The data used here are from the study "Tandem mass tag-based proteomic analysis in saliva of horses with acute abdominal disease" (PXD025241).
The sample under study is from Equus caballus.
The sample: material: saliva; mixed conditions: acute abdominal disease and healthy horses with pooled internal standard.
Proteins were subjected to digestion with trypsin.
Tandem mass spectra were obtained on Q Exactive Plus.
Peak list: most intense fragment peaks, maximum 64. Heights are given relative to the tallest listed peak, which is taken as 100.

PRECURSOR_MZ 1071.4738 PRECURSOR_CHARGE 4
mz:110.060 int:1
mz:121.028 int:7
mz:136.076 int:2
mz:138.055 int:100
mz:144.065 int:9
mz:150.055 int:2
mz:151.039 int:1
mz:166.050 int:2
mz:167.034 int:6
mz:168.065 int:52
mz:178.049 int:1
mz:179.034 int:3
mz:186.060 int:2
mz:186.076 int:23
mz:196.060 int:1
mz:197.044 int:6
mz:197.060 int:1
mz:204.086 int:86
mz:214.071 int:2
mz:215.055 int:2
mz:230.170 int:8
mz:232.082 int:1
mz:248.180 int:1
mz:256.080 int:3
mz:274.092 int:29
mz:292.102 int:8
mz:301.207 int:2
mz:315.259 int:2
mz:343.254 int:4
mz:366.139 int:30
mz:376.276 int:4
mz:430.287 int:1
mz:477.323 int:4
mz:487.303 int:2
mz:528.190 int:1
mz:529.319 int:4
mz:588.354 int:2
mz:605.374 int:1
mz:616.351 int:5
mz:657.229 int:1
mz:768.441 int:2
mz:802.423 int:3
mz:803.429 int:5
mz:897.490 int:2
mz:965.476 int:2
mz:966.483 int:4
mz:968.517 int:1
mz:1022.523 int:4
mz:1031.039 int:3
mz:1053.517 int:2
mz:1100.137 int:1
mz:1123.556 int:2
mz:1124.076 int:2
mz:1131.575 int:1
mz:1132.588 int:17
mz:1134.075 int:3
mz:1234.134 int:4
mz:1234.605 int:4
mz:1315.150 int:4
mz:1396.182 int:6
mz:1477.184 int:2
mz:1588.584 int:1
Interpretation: (+229.16)-ALDNSSLYAEYQTK(+229.16), glycosylated (about 2222 Da of glycan, composition uncertain) (prob. 0.90)
Measured neutral mass: 4281.866 Da
Interpreted peaks: 136.076 -> Y immonium, 138.055 -> HexNAc fragment, 144.065 -> HexNAc fragment, 168.065 -> HexNAc-2H2O, 186.076 -> HexNAc-H2O, 204.086 -> HexNAc, 230.170 -> cleaved tag, 274.092 -> NeuAc-H2O, 292.102 -> NeuAc, 301.207 -> b_1, 366.139 -> HexHexNAc, 376.276 -> y_1, 477.323 -> y_2, 528.190 -> Hex2HexNAc, 529.319 -> b_3, 588.354 -> y_3-NH3, 605.374 -> y_3, 657.229 -> HexHexNAcNeuAc, 768.441 -> y_4, 897.490 -> y_5, 968.517 -> y_6, 1031.039 -> Y0++, 1131.575 -> y_7, 1132.588 -> Y1++, 1234.134 -> Y2++, 1315.150 -> Y3++, 1396.182 -> Y4++, 1477.184 -> Y5++